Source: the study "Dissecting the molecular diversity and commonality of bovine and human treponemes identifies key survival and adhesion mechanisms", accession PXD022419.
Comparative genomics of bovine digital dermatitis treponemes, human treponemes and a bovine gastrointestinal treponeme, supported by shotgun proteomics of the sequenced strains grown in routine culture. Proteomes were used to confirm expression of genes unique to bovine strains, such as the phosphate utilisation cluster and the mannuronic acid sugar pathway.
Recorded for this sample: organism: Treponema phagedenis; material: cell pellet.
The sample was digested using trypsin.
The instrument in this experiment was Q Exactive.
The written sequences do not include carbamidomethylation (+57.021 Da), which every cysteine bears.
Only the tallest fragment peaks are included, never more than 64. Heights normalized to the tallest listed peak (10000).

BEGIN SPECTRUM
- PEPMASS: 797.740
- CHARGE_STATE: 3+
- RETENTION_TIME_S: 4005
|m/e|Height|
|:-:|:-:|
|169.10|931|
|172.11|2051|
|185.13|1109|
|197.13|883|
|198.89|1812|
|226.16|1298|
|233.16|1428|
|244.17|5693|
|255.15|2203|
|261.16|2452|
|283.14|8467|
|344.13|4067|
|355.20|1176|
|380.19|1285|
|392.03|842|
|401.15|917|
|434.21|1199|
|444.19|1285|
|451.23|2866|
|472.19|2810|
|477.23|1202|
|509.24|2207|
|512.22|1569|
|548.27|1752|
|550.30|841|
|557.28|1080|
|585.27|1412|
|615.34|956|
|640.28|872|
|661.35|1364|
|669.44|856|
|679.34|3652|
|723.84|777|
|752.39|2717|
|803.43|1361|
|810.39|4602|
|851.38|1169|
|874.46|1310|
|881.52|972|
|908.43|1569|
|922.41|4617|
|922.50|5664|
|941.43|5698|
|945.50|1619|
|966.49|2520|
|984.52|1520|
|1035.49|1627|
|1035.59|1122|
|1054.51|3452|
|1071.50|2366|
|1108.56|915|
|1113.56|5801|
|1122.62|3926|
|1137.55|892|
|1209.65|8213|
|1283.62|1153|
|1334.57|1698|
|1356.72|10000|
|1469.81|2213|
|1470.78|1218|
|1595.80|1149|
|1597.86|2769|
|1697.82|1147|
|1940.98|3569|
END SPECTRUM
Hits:
1. PGQPAPMDGAIFSSLGLHELEPK (99%)
Modified residues: none | Theoretical neutral mass: 2390.1940 Da | Intensity explained: 60% | Order not fixed by the main ion series: P1-Q3, P6-D8, G16-L17, E19-E21, P22-K23
Fragment annotation:
  169.10 internal PA
  185.13 internal AI
  226.16 y2-H2O
  233.16 internal IF-CO
  244.17 y2
  255.15 a3
  261.16 internal IF
  283.14 b3
  344.13 internal PMD
  355.20 y3-H2O
  380.19 b4
  401.15 internal PMDG
  434.21 b5-NH3
  451.23 b5
  472.19 internal PMDGA
  509.24 internal HELE
  512.22 internal PAPMD
  585.27 internal PMDGAI
  615.34 y5
  752.39 y6
  851.38 b9
  922.41 b10
  922.50 y8
  1035.49 b11
  1035.59 y9
  1122.62 y10
  1209.65 y11
  1356.72 y12
  1469.81 y13
  1597.86 y15
  1940.98 y18